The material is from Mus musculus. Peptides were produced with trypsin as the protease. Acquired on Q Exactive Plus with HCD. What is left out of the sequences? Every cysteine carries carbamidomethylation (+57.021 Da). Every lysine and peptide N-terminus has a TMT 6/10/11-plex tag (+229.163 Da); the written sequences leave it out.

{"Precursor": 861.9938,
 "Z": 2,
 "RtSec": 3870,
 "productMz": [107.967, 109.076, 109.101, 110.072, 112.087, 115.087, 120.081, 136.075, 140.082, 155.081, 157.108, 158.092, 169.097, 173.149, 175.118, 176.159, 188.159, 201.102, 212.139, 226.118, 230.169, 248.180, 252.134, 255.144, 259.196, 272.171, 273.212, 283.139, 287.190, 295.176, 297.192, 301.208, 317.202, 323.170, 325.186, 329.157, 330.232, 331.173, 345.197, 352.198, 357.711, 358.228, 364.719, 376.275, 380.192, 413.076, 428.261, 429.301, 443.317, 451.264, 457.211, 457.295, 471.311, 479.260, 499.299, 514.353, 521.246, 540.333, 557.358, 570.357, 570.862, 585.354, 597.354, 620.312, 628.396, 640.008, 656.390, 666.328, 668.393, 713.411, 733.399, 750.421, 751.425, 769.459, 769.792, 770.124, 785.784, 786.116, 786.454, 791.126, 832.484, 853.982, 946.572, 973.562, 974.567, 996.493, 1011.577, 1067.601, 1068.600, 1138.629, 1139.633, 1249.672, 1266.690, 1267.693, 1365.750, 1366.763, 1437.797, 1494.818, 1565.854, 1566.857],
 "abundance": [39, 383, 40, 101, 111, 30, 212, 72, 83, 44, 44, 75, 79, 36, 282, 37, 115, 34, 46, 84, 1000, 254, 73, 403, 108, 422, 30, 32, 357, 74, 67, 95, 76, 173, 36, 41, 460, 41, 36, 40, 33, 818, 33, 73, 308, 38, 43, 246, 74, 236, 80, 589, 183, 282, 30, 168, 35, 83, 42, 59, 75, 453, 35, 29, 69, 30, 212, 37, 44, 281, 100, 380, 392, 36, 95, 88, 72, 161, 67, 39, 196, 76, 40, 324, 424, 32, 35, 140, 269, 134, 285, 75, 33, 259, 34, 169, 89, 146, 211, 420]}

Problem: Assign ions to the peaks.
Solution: [(175.118, "y1"), (272.171, "y2"), (428.261, "y4"), (499.299, "y5"), (750.421, "y8"), (1067.601, "y11"), (1138.629, "y12"), (1266.690, "y13"), (1365.750, "y14"), (287.190, "b1"), (358.228, "b2"), (457.295, "b3"), (585.354, "b4"), (656.390, "b5"), (713.411, "b6"), (973.562, "b8"), (157.108, "y1-H2O"), (158.092, "y1-NH3"), (255.144, "y2-NH3"), (733.399, "y8-NH3"), (1249.672, "y13-NH3"), (259.196, "a1"), (330.232, "a2"), (429.301, "a3"), (557.358, "a4"), (628.396, "a5"), (155.081, "int PG"), (169.097, "int PA"), (226.118, "int GPA"), (252.134, "int PGP"), (283.139, "int GPAG"), (323.170, "int PGPA"), (325.186, "int PAGV"), (380.192, "int PGPAG"), (479.260, "int PGPAGV"), (112.087, "R-NH3 immonium"), (120.081, "F immonium"), (230.169, "whole tag")]

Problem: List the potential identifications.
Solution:
1. GAVQAGFLPGPAGVPR: firm, 99%

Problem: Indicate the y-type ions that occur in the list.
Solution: y1, y2, y4, y5, y8, y11, y12, y13 and y14.